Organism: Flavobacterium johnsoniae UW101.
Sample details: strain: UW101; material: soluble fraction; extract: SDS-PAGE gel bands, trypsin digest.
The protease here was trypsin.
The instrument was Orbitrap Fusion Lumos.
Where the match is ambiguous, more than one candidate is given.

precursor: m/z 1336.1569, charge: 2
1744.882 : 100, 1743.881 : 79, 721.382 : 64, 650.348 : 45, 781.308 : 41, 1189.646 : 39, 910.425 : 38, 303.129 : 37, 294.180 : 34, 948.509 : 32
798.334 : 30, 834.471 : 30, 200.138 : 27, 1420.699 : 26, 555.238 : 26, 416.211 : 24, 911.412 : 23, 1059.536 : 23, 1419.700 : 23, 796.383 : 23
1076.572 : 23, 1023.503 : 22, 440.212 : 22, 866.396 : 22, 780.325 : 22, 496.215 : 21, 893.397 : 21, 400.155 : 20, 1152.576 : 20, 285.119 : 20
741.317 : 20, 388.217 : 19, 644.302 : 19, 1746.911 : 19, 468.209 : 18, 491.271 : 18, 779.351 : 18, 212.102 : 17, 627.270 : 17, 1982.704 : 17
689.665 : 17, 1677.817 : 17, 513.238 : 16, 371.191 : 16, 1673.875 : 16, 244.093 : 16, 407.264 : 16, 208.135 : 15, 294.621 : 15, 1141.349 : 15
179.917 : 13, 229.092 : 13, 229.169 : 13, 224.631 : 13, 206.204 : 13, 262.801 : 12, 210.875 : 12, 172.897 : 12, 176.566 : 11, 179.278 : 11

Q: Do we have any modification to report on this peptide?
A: No modification to report.

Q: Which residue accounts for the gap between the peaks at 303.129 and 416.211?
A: The separation is 113.082, consistent with leucine or isoleucine (L/I) at residue mass 113.084.

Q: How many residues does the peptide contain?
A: Residues: 24.

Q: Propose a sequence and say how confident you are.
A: STNINNNGLPNIDDLQNLANELFK
Estimated confidence: firm, 99%

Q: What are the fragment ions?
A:
294.180 → y2 +FK
407.264 → y3 +L
650.348 → y5 +NE
721.382 → y6 +A
834.471 → y7 +L
948.509 → y8 +N
1076.572 → y9 +Q
1189.646 → y10 +L
1419.700 → y12 +DD
1743.881 → y15 +PNI
303.129 → b3 +STN
416.211 → b4 +I
644.302 → b6 +NN
1059.536 → y9-NH3
285.119 → b3-H2O
627.270 → b6-NH3
741.317 → b7-NH3
798.334 → b8-NH3
910.425 → b9-H2O
911.412 → b9-NH3
388.217 → a4
212.102 → internal PN
229.092 → internal NN
244.093 → internal NE
400.155 → internal NNNG
440.212 → internal PNID
555.238 → internal PNIDD
1420.699 → y12 iso1
1744.882 → y15 iso1

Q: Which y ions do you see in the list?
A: y2, y3, y5, y6, y7, y8, y9, y10, y12 and y15.

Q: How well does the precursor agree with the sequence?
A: Expected m/z 1336.1697; deviation -9.6 ppm.

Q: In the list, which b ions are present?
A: b3, b4 and b6.

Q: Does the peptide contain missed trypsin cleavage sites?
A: None were missed.